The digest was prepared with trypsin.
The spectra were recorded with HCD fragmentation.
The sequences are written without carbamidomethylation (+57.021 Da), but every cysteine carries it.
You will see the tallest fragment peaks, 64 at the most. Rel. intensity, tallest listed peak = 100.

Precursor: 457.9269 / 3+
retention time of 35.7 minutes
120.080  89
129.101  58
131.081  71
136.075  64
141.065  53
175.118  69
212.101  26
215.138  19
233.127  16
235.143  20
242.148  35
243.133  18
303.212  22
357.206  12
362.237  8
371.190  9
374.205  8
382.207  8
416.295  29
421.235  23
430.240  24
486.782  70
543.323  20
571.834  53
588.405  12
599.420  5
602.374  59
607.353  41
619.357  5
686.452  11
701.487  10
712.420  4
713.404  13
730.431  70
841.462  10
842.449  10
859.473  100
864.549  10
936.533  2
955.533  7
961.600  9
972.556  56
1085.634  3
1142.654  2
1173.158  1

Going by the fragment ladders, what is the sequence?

The precursor, m/z 457.9269 with charge state 3+, has neutral mass 1370.759 Da.

y ions, from the C-terminus, starting at water plus a proton (19.018):
y1 175.118: +156.100 = R
y2 303.212: +128.094 = K
y3 416.295: +113.083 = L/I
y4 602.374: +186.079 = W
y5 730.431: +128.057 = Q
y6 859.473: +129.042 = E
y7 972.556: +113.083 = L/I
y8 1085.634: +113.078 = L/I
y9 1142.654: +57.020 = G
Spacing between the final y ion and MH+: 229.11 = a gap, perhaps Q + T

The steps fix [229.11 Da]GLLEQWLKR, where a mass stands for residues that they leave open. Any L could be I.

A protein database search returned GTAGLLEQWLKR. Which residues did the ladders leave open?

229.11 = GTA (calculated 229.106)
Calculated mass 1370.767 Da; observed 1370.759 Da.

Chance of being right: 99%
Explained peaks:
131.081  a2
141.065  b2-H2O
175.118  y1
212.101  b3-H2O
215.138  internal LE-CO
242.148  internal AGL
243.133  internal LE
303.212  y2
357.206  y5-NH3²⁺
371.190  internal LEQ
382.207  b5-H2O
416.295  y3
421.235  y6-H2O²⁺
430.240  y6²⁺
486.782  y7²⁺
543.323  y8²⁺
571.834  y9²⁺
602.374  y4
607.353  y10²⁺
713.404  y5-NH3
730.431  y5
841.462  y6-H2O
842.449  y6-NH3
859.473  y6
955.533  y7-NH3
972.556  y7
1085.634  y8
1142.654  y9